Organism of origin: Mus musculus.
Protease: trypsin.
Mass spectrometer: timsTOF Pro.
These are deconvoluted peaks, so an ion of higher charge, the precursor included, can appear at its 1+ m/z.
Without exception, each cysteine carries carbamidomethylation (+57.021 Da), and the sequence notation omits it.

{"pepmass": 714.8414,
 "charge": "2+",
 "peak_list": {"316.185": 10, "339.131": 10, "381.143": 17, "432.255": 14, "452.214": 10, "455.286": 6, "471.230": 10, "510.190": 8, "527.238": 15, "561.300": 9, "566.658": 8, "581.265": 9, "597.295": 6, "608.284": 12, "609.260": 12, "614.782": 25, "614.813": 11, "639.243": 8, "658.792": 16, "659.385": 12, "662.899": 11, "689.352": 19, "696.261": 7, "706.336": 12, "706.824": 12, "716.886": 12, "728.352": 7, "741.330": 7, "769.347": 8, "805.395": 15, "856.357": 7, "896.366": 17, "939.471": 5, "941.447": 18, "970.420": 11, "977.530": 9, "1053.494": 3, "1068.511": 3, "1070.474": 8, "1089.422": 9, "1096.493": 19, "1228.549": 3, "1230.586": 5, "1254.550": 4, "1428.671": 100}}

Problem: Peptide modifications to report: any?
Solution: No reportable modification.

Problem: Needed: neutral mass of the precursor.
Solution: The neutral mass is 1427.668 Da, from (m/z − 1.00728) × 2.

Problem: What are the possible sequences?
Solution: LSSAEHDQEVWK (0.99)

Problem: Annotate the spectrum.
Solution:
| m/z | ion |
|---|---|
| 1428.671 | parent |
| 614.782 | y10²⁺ |
| 689.352 | y5 |
| 1096.493 | b10 |
| 941.447 | y7 |
| 527.238 | y8-NH3²⁺ |
| 432.255 | y3 |
| 706.336 | parent-NH3²⁺ |
| 471.230 | y7²⁺ |
| 561.300 | y4 |
| 1070.474 | y8 |
| 510.190 | internal EHDQ |
| 1228.549 | y10 |

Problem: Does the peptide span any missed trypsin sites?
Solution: No.

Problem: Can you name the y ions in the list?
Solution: y3, y4, y5, y7, y8 and y10.